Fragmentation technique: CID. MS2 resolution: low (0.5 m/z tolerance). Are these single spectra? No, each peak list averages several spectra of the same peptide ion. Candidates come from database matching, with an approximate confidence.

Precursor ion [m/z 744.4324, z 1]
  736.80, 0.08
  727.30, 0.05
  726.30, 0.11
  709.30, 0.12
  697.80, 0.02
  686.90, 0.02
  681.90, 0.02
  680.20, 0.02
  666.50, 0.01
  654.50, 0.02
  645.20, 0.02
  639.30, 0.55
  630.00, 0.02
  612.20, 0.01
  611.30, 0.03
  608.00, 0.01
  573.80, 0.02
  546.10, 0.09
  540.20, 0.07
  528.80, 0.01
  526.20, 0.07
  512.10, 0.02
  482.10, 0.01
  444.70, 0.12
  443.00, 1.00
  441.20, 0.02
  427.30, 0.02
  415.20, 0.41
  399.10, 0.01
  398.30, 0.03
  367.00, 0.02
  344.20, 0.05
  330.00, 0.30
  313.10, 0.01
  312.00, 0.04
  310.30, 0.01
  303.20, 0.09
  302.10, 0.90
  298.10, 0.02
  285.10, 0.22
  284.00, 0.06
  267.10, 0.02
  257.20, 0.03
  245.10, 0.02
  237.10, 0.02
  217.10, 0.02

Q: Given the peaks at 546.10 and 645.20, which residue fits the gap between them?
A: The two peaks differ by 99.10; this matches valine (V), residue mass 99.07.

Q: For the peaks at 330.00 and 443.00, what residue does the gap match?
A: gap=113.00; residue=leucine or isoleucine (L/I); residue mass=113.08

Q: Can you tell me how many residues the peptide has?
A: Residue count: 7.

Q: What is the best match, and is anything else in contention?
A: VVMIPVS (near certain, 99%)

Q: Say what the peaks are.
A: y3 at 302.10 | b3 at 330.00 | y4 or a4 at 415.20 | b4 at 443.00 | y5 at 546.10 | b6 at 639.30 | y6 at 645.20 | precursor-H2O at 726.30

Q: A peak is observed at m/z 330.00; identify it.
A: Ion: b3. m/z: 330.00. Corresponds to the first 3 residues (VVM), charge 1+.

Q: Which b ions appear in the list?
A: b3, b4 and b6.